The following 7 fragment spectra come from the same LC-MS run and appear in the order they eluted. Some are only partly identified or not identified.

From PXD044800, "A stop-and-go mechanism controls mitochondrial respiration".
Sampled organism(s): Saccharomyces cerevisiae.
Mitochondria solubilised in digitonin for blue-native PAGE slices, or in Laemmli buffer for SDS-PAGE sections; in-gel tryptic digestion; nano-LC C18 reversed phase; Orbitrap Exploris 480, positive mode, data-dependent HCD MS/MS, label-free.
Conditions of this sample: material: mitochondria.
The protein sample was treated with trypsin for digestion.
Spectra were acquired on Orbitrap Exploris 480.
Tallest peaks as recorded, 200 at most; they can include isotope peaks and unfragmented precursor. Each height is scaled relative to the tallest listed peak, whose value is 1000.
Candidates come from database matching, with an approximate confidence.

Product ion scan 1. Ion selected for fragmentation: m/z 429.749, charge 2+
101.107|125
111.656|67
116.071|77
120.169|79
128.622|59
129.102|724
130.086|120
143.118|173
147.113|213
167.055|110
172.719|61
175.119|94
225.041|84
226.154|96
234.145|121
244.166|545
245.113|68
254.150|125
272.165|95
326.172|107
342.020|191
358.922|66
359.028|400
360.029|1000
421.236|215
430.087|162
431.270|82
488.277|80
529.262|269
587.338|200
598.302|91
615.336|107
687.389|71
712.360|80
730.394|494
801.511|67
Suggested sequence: KE(me)VTE(me)PK (90%)
PTMs: methylation on E2 and methylation on E5
Elemental formula: C38H67N9O13
Peak annotations:
- a1, 101.107
- y1-H2O, 129.102
- y1-NH3, 130.086
- y1, 147.113
- y2-H2O, 226.154
- y2, 244.166
- b2-H2O, 254.150
- b2, 272.165
- parent-NH3^2+, 421.236
- y4, 488.277
- y5, 587.338
- b5-NH3, 598.302
- b5, 615.336
- y6, 730.394

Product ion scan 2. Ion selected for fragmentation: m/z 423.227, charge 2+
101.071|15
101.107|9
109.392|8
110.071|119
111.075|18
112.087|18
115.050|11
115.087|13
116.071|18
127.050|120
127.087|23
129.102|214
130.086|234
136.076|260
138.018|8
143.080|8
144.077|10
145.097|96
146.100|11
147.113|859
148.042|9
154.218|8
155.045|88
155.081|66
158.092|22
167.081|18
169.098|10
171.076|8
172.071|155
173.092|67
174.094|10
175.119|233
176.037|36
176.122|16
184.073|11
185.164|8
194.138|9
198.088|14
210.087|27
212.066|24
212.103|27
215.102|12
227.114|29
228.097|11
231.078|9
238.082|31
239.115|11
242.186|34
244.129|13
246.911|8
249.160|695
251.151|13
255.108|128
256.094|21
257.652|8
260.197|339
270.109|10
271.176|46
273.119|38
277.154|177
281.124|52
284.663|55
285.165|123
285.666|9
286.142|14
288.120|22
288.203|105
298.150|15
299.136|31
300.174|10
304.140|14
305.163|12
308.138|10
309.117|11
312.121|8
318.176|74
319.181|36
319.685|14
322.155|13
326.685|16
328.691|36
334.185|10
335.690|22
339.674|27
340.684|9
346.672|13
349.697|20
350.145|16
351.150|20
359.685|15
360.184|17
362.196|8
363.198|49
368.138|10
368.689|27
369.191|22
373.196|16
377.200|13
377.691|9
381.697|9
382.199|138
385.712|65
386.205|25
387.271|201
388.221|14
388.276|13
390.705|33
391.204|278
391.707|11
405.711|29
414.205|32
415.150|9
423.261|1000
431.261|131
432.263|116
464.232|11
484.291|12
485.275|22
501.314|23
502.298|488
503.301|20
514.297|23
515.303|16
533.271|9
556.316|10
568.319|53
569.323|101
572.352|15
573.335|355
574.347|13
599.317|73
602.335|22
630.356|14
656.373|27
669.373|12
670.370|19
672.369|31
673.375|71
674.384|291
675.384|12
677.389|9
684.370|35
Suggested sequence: GNTAN(deam)VLR (50%); alternatively GNTAN(deam)VIR (50%)
Leucine and isoleucine cannot be told apart here.
Peak annotations (top candidate):
- imm(R-NH3), 112.087
- a2, 144.077
- b2-NH3, 155.045
- y1-NH3, 158.092
- b2, 172.071
- y1, 175.119
- y1 13C, 176.122
- b3-H2O, 255.108
- b3-NH3, 256.094
- internal-TAN(deam)-H2O, 270.109
- y2-NH3, 271.176
- b3, 273.119
- internal-AN(deam)V, 286.142
- internal-TAN(deam), 288.120
- y2, 288.203
- y6-H2O^2+, 328.691
- y7-H2O^2+, 385.712
- y7-NH3^2+, 386.205
- y3, 387.271
- y3 13C, 388.276
- y4-H2O, 484.291
- y4-NH3, 485.275
- y4, 502.298
- y4 13C, 503.301
- y5, 573.335
- y6-H2O, 656.373
- y6, 674.384
- y6 13C, 675.384

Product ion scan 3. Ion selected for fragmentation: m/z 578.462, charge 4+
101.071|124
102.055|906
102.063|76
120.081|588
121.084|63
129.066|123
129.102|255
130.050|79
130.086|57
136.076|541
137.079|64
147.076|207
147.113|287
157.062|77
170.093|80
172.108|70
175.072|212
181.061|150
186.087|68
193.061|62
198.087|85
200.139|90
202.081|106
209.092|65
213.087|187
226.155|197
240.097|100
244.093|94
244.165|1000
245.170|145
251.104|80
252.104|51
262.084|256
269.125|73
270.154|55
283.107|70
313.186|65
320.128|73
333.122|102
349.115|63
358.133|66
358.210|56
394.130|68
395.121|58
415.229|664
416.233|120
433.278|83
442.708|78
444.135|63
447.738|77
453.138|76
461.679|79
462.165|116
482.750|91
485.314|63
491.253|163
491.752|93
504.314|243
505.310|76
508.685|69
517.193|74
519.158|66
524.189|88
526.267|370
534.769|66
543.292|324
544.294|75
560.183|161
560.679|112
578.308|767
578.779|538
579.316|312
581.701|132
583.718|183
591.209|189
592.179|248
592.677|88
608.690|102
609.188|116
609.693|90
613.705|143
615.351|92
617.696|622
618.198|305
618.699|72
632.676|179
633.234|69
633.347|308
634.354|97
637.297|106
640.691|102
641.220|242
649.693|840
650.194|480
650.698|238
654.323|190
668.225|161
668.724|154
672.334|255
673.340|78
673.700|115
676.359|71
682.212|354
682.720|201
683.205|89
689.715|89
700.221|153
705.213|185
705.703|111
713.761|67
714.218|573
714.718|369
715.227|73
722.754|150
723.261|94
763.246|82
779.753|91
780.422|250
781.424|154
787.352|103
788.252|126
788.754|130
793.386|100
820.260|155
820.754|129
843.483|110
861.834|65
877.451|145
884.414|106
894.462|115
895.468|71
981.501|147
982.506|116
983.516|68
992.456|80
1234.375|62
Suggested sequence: NM(ox)AEEFEYDDEPDEQGNPK, carrying a calcium ion in place of two protons (+37.947 Da) at an undetermined site (90%)
Peak annotations:
- imm(Q), 101.071
- imm(E), 102.055
- imm(F), 120.081
- imm(F) 13C, 121.084
- y1-H2O, 129.102
- y1-NH3, 130.086
- imm(Y), 136.076
- imm(Y) 13C, 137.079
- y1, 147.113
- b2-CH4SO, 198.087
- y2-H2O, 226.155
- y2, 244.165
- y2 13C, 245.170
- b2, 262.084
- b3-CH4SO, 269.125
- b3, 333.122
- y3, 358.210
- y4, 415.229
- y4 13C, 416.233
- y8^2+, 442.708
- b4, 462.165
- y5-NH3, 526.267
- y5, 543.292
- y5 13C, 544.294
- y10^2+, 583.718
- b5, 591.209
- y11^2+, 641.220
- y6-H2O, 654.323
- y6, 672.334
- y6 13C, 673.340
- y12-H2O^2+, 713.761
- y12^2+, 722.754
- y12^2+ 13C, 723.261
- y7, 787.352
- y8, 884.414

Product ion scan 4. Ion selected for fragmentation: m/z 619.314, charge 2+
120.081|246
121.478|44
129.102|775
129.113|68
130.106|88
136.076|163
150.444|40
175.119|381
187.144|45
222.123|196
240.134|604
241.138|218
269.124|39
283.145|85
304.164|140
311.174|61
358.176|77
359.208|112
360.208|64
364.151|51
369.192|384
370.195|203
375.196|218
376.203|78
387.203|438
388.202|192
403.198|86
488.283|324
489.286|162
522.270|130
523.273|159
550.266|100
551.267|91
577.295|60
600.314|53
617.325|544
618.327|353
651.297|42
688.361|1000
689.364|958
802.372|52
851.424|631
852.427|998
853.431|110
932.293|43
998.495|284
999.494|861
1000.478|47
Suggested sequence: (pyro)-EKFYAELAER (75%); alternatively other (25%)
Peak annotations:
- imm(F), 120.081
- imm(R), 129.113
- imm(Y), 136.076
- y1, 175.119
- b2-H2O, 222.123
- b2, 240.134
- b2 13C, 241.138
- y2, 304.164
- y3-NH3, 358.176
- a3, 359.208
- internal-YAE, 364.151
- b3-H2O, 369.192
- b3-H2O 13C, 370.195
- y3, 375.196
- y3 13C, 376.203
- b3, 387.203
- b3 13C, 388.202
- y4, 488.283
- y4 13C, 489.286
- a4, 522.270
- b4, 550.266
- y5, 617.325
- y5 13C, 618.327
- y6, 688.361
- y7, 851.424
- y8, 998.495

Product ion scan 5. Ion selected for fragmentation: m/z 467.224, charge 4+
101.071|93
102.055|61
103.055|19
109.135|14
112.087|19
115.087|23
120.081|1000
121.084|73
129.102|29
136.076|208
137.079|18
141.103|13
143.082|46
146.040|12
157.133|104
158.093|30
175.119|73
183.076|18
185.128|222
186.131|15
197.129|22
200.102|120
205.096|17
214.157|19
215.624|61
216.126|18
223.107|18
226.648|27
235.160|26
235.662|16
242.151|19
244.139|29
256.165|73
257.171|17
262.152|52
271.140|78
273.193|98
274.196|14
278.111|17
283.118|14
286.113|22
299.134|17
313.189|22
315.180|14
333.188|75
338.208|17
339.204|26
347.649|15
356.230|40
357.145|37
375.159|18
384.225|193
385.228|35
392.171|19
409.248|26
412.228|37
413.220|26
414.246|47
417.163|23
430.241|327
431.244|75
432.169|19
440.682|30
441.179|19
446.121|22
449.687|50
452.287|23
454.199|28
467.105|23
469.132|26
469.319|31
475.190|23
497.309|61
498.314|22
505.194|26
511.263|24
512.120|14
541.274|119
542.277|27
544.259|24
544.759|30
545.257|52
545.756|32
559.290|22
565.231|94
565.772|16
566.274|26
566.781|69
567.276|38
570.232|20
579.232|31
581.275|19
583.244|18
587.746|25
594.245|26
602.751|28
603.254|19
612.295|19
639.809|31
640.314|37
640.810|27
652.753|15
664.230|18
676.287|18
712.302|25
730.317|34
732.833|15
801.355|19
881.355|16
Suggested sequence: LAAQIFGSYNAFEPASR + an aluminium ion in place of three protons (+23.958 Da) (site open) (90%)
Peak annotations:
- imm(Q), 101.071
- imm(R-NH3), 112.087
- internal-AA-CO, 115.087
- imm(F), 120.081
- imm(F) 13C, 121.084
- imm(Y), 136.076
- imm(Y) 13C, 137.079
- internal-AA, 143.082
- a2, 157.133
- y1-NH3, 158.093
- y1, 175.119
- b2, 185.128
- b2 13C, 186.131
- internal-AQ, 200.102
- internal-FG, 205.096
- internal-QI-CO, 214.157
- y4^2+, 215.624
- y4^2+ 13C, 216.126
- internal-QI, 242.151
- y2-H2O, 244.139
- b3, 256.165
- b3 13C, 257.171
- y2, 262.152
- internal-AAQ, 271.140
- internal-YN, 278.111
- y5-H2O^2+, 283.118
- internal-AQI, 313.189
- y3-H2O, 315.180
- y3, 333.188
- a4, 356.230
- y6-NH3^2+, 357.145
- b4, 384.225
- b4 13C, 385.228
- y7-H2O^2+, 392.171
- y4-H2O, 412.228
- y4, 430.241
- y4 13C, 431.244
- y8-NH3^2+, 449.687
- b5, 497.309
- b5 13C, 498.314
- y5-H2O, 565.231
- y5, 583.244
- y11-H2O^2+, 602.751
- y11-H2O^2+ 13C, 603.254
- y12-H2O^2+, 676.287
- y6-H2O, 712.302
- y6, 730.317
- y13-H2O^2+, 732.833
- y7, 801.355

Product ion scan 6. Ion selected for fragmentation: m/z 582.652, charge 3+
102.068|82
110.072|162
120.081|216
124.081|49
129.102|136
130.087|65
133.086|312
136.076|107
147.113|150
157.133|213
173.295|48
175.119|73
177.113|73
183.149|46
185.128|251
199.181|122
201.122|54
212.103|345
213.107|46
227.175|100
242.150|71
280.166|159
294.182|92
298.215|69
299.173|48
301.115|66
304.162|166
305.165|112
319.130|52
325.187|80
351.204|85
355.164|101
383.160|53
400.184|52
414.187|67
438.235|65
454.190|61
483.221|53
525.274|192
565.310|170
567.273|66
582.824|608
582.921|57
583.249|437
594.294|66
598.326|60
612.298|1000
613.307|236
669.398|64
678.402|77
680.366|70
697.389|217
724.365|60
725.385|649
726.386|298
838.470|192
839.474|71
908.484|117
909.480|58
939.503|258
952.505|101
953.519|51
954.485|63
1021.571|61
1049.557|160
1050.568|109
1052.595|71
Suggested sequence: ALLQN(deam)GVPNILSSSGFK (85%); alternatively ALLQ(deam)NGVPNILSSSGFK (15%)
These differ only in where the modification sits.
PTMs: deamidation on N5
Elemental formula: C78H128N20O25
Peak annotations (top candidate):
- imm(F), 120.081
- y1-H2O, 129.102
- y1-NH3, 130.087
- y1, 147.113
- a2, 157.133
- b2, 185.128
- internal-LL-CO, 199.181
- internal-LS, 201.122
- internal-PN, 212.103
- internal-PN 13C, 213.107
- internal-LL, 227.175
- internal-LQ, 242.150
- y2, 294.182
- b3, 298.215
- internal-QN(deam)G, 301.115
- internal-PNI, 325.187
- y3, 351.204
- internal-QN(deam)GV, 400.184
- y4, 438.235
- y5, 525.274
- y6-H2O, 594.294
- b6, 598.326
- y6, 612.298
- a7, 669.398
- b7-NH3, 680.366
- b7, 697.389
- y7, 725.385
- y7 13C, 726.386
- y8, 838.470
- y8 13C, 839.474
- b9, 908.484
- b9 13C, 909.480
- y9, 952.505
- b10, 1021.571
- y10, 1049.557
- y10 13C, 1050.568

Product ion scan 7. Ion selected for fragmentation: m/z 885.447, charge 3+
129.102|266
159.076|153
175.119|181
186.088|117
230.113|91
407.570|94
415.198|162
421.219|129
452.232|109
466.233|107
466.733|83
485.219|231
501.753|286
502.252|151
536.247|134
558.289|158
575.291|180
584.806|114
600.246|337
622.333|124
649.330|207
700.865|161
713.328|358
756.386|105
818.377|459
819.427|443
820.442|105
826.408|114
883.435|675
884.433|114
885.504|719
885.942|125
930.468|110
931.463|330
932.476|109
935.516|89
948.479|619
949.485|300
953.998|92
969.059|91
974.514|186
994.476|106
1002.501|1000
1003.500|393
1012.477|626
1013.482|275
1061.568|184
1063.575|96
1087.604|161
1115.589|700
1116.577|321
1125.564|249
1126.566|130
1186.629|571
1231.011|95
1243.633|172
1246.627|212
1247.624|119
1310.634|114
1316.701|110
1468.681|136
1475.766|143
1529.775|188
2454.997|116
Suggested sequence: RLW(kyn)DQDIAIAGTGQIEGLLDYM(ox)R (85%); alternatively other (15%)
PTMs: oxidation to kynurenine on W3 and oxidation on M22
Elemental formula: C115H184N32O38S
Peak annotations:
- internal-GT, 159.076
- y1, 175.119
- internal-GQ, 186.088
- internal-AGT, 230.113
- y3-CH4SO, 421.219
- b7^2+, 466.233
- b7^2+ 13C, 466.733
- y3, 485.219
- b8^2+, 501.753
- b8^2+ 13C, 502.252
- y4-CH4SO, 536.247
- b9^2+, 558.289
- b4, 575.291
- b10-H2O^2+, 584.806
- y4, 600.246
- b11^2+, 622.333
- y5-CH4SO, 649.330
- y5, 713.328
- b14-H2O^2+, 756.386
- b6, 818.377
- y6, 826.408
- y7, 883.435
- y7 13C, 884.433
- b7, 931.463
- y8-CH4SO, 948.479
- y8-CH4SO 13C, 949.485
- y8-H2O, 994.476
- b8, 1002.501
- b8 13C, 1003.500
- y8, 1012.477
- y8 13C, 1013.482
- y9-CH4SO, 1061.568
- b9, 1115.589
- y9, 1125.564
- y9 13C, 1126.566
- b10, 1186.629
- b11, 1243.633
- y11, 1310.634
- y13, 1468.681
- b14, 1529.775